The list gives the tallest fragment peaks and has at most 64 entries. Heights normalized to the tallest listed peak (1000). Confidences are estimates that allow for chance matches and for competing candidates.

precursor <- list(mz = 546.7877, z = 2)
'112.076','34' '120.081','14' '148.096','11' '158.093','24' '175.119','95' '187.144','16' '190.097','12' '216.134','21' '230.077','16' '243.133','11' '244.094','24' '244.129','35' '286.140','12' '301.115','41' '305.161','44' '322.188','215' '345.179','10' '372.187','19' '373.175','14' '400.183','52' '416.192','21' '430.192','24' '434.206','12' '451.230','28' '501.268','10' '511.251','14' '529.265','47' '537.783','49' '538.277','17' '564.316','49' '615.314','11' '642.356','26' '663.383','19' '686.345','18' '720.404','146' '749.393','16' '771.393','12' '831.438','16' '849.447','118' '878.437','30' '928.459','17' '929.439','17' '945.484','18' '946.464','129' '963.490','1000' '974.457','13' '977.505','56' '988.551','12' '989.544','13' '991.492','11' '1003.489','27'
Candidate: (+28.03)-TNEGVIEFR [90%]
Precursor mass error: -0.3 ppm
Backbone bonds with an ion: 8 of 8
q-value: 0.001
Observed mass: 1091.561 Da
Order not shown by the fragments: none
Fragment annotation: 120.081 -> imm. F; 158.093 -> y1-NH3+; 175.119 -> y1+; 216.134 -> a2+; 243.133 -> int(IE); 244.094 -> int(NE); 244.129 -> b2+; 286.140 -> int(EGV); 301.115 -> int(NEG); 305.161 -> y2-NH3+; 322.188 -> y2+; 345.179 -> a3+; 373.175 -> b3+; 400.183 -> int(NEGV); 430.192 -> b4+; 434.206 -> y3-NH3+; 451.230 -> y3+; 501.268 -> a5+; 511.251 -> b5-H2O+; 529.265 -> b5+; 537.783 -> precursor-H2O++; 538.277 -> precursor-NH3++; 564.316 -> y4+; 663.383 -> y5+; 720.404 -> y6+; 771.393 -> b7+; 831.438 -> y7-H2O+; 849.447 -> y7+; 945.484 -> y8-H2O+; 946.464 -> y8-NH3+; 963.490 -> y8+

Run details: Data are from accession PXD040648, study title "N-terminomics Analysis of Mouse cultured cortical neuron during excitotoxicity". The specimen is from Mus musculus. Experimental condition: strain: C57BL/6; material: primary cortical neurons (embryonic, 7 days in vitro); medium: neurobasal medium with B27; extract: N-terminal peptide enrichment (TAILS); fraction: fraction 1. Protease for the digest: trypsin. The instrument was LTQ Orbitrap, and the fragmentation method was HCD.